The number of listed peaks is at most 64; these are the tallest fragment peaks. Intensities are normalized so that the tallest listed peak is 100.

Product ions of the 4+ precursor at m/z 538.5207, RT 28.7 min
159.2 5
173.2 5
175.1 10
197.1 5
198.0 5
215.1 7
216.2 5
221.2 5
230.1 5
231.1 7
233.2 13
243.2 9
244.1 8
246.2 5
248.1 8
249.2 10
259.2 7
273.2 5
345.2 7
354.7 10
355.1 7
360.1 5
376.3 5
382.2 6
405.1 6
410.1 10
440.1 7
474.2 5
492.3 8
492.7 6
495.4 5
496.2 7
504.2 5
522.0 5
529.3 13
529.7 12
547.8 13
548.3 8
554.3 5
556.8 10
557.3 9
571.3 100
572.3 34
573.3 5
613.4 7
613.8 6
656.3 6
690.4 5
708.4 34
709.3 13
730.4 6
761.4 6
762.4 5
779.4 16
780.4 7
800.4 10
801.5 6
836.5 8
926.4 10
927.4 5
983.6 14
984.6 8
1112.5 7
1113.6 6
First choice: TGNSKGYAFIEFQHPEVAR, 0.99
Modified residues: none
Formula: C97H143N27O29
Theoretical neutral mass: 2150.0545 Da
Cleavages seen: 13 of 18
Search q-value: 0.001
From protein: Uncharacterized protein (CHLRE_08g368500v5, A8J450)
Residues: 61-79
Order not shown by the fragments: T1-G2, K5-A8, P15-E16
Peak labels: 159.2: b2, 173.2: y3(2+), 175.1: y1, 246.2: y2, 273.2: b3, 345.2: y3, 354.7: b7(2+) or y6(2+), 360.1: b4, 492.3: y8(2+), 547.8: y9-H2O(2+), 556.8: y9(2+), 571.3: y5, 572.3: y5 M+1, 613.4: y10(2+), 708.4: y6, 709.3: y6 M+1, 761.4: b8-H2O, 779.4: b8, 780.4: b8 M+1, 836.5: y7, 926.4: b9, 927.4: b9 M+1, 983.6: y8, 984.6: y8 M+1, 1112.5: y9, 1113.6: y9 M+1

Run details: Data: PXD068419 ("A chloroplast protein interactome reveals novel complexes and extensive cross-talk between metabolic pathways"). The sample was taken from Chlamydomonas reinhardtii. Affinity purification-mass spectrometry of Venus-3xFLAG-tagged chloroplast proteins in Chlamydomonas reinhardtii was used to map chloroplast protein-protein interactions. Each tagged bait line was purified twice from independently grown cultures, and co-purifying proteins were identified by LC-MS/MS. The protease here was trypsin. Acquired on Orbitrap Fusion Lumos. Fragment m/z values are accurate only to about 0.5.